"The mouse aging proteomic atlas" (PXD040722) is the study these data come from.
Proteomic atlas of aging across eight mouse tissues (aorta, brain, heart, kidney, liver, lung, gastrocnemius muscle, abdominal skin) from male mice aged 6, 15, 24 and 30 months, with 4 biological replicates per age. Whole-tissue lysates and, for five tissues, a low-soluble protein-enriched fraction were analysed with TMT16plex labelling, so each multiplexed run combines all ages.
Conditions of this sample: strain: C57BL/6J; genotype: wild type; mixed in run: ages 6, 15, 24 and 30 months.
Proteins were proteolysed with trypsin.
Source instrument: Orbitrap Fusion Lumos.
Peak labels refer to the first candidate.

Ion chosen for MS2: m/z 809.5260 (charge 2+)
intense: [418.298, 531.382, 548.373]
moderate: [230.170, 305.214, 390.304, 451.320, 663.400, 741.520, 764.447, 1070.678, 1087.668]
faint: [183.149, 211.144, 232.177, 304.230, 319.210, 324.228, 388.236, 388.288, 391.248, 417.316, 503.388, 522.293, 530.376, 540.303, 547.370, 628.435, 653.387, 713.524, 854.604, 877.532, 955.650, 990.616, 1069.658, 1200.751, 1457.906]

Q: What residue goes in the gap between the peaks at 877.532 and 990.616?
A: Taking the difference yields 113.084, in agreement with leucine or isoleucine (L/I), residue mass 113.084.

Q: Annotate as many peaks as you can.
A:
y1 451.32
y2 548.37
y3 663.40
y4 764.45
y5 877.53
y6 990.62
y7 1087.67
y8 1200.75
b1 418.30
b2 531.38
b3 628.44
b4 741.52
b5 854.60
b6 955.65
b7 1070.68
y7-H2O 1069.66
a1 390.30
a2 503.39
a4 713.52
internal-IP-CO 183.15
internal-IP 211.14
internal-IPL 324.23
internal-PLLTD 540.30
cleaved tag 305.21

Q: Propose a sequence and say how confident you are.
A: [TMTpro]-IIPLLTDPK[TMTpro] (99%)

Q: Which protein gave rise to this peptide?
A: Epoxide hydrolase 1 (Ephx1, Q9D379), residues 160 to 168.